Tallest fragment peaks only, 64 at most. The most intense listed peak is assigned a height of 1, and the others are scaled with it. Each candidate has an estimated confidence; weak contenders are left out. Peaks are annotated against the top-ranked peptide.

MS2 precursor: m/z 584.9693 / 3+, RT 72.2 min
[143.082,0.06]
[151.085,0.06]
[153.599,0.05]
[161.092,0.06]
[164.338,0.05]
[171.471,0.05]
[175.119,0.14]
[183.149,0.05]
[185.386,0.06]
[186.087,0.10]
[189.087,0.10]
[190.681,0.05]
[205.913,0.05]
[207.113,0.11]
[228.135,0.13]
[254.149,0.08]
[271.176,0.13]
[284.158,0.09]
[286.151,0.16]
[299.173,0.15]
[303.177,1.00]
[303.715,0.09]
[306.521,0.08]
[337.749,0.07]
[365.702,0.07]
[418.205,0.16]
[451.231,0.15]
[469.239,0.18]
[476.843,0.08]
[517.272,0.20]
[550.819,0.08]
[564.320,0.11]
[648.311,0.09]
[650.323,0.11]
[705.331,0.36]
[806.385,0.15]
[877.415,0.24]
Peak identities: 161.092 (a2); 175.119 (y1); 186.087 (GGA internal); 189.087 (b2); 228.135 (LGG internal); 284.158 (b3-H2O); 286.151 (y2-NH3); 299.173 (LGGA internal); 303.177 (y2); 418.205 (y3); 469.239 (b6-H2O); 517.272 (y4); 648.311 (y5); 705.331 (y6); 806.385 (y7); 877.415 (y8)
Matches:
1. STLGGAILYATGMVDQR	99%
PTMs: none | Elemental formula: C75H125N21O25S | Calculated mass: 1751.8876 Da | Intensity explained: 66% | Protein: Elongation factor 1-alpha (MMYC01_207694, A0A175VWA8) | Organism: Madurella mycetomatis

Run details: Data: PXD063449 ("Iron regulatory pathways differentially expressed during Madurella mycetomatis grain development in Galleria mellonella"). Sample: Madurella mycetomatis. The sample: strain: MM55; material: mycelia; treatment: iron limitation; time: 7 days; medium: iron-deplete yeast nitrogen base with glucose and glutamine, pH 6.5; extract: SDS lysate, FASP tryptic digest. The digesting enzyme was trypsin. Spectra from Q Exactive, fragmentation method HCD.